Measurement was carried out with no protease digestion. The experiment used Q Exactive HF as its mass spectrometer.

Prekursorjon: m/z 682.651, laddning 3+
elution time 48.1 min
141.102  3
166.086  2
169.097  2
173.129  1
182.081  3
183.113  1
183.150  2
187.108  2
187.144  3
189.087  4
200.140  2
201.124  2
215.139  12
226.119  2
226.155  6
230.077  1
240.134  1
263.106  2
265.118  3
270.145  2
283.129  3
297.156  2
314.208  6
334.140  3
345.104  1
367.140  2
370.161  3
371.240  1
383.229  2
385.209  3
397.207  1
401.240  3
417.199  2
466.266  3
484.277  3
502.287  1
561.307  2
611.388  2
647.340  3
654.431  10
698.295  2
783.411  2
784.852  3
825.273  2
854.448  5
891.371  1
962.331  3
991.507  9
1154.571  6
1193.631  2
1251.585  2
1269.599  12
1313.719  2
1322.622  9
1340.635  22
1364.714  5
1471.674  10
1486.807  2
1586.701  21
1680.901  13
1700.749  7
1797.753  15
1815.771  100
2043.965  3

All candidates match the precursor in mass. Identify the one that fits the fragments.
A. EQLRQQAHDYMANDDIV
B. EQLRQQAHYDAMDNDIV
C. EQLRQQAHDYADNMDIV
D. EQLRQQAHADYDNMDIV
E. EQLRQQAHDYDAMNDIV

Select B (EQLRQQAHYDAMDNDIV). Number of matched b and y ions: 7 for A, 10 for B, 7 for C, 6 for D and 7 for E.

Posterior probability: 0.99
Identified fragments: DN internal 230.077, DND internal 345.104, b6 783.411, b13-H2O^2 784.852, b7 854.448, b8 991.507, b9 1154.571, b10-H2O 1251.585, b10 1269.599, b11-H2O 1322.622, b11 1340.635, b12 1471.674, b13 1586.701, b14 1700.749, b15-H2O 1797.753, b15 1815.771